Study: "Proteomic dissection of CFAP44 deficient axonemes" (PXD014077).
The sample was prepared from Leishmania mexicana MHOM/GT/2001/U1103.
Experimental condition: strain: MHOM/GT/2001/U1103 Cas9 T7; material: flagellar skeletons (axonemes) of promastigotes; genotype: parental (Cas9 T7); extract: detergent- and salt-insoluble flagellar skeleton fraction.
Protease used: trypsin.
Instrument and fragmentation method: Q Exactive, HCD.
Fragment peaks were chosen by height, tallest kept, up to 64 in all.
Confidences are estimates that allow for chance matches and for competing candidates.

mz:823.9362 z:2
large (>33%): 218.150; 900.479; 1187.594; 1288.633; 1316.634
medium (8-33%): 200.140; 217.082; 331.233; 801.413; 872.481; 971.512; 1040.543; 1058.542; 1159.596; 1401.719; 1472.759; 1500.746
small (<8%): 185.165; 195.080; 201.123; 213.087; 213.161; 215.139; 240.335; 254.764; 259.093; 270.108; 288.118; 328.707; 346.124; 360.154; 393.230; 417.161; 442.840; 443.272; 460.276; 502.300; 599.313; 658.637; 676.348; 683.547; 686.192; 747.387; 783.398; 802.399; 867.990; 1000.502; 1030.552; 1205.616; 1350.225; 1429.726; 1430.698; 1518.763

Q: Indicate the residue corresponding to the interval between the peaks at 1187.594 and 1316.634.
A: The residue mass of glutamate (E) is 129.043, which matches the gap of 129.040.

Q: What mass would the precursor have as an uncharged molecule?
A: 1645.858 Da, calculated as (m/z − 1.00728) × 2.

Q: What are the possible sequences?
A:
1. IVDRDTTVASEELAK 99%

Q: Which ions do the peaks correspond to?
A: y2 (218.150), y3 (331.233), y4 (460.276), y6 (676.348), y7 (747.387), b2 (213.161), b5 (599.313), b7 (801.413), b8 (900.479), b9 (971.512), b10 (1058.542), b11 (1187.594), b12 (1316.634), b13 (1429.726), b14 (1500.746), y2-H2O (200.140), y2-NH3 (201.123), y10-H2O (1030.552), b7-H2O (783.398), b10-H2O (1040.543), a2 (185.165), a8 (872.481), a11 (1159.596), a12 (1288.633), a13 (1401.719), a14 (1472.759), int DT (217.082), int EE (259.093), int ASE-H2O (270.108), int ASE (288.118), int SEE (346.124), int ASEE (417.161)

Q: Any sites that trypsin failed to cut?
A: Missed after R4; count 1.